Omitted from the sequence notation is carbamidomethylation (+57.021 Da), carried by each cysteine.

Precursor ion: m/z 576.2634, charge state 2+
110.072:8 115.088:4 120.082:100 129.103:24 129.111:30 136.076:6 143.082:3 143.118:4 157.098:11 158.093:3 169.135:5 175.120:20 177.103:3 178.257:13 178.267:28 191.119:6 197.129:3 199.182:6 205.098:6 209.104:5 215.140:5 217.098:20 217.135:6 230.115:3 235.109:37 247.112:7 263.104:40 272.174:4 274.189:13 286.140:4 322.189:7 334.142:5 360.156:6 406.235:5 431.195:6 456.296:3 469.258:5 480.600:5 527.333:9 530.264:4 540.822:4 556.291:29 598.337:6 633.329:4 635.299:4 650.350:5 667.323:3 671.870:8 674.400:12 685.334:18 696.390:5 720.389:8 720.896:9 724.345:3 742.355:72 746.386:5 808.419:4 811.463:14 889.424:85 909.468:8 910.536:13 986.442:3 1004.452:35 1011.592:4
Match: FDFGESFFR
P(correct): 0.99
Mods: none
Elemental formula: C56H70N12O15
Calculated monoisotopic mass: 1150.5084 Da
Precursor mass error: +3.4 ppm
Matched intensity: 56%
Bonds covered: 8 of 8
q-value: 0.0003
Protein: Probable peptide ABC transporter, permease protein (RHE_CH00176, Q2KDT5)
Residues: 109-117
Measured neutral mass: 1150.512 Da
Residues whose order the peaks leave open: none
Peak labels: Imm-F (120.082); y1-NH3 (158.093); y1 (175.120); int FG-CO (177.103); int FG (205.098); a2 (235.109); b2 (263.104); y2 (322.189); int FGE (334.142); y3 (469.258); y4 (556.291); y5-H2O (667.323); y5 (685.334); y6-H2O (724.345); y6 (742.355); y7 (889.424); y8-H2O (986.442); y8 (1004.452)

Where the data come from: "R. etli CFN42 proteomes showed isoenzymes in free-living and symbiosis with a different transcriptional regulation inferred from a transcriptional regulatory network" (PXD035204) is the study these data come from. Sample species: Rhizobium etli CFN 42. Enzyme: trypsin. MS/MS on LTQ, fragmentation by HCD.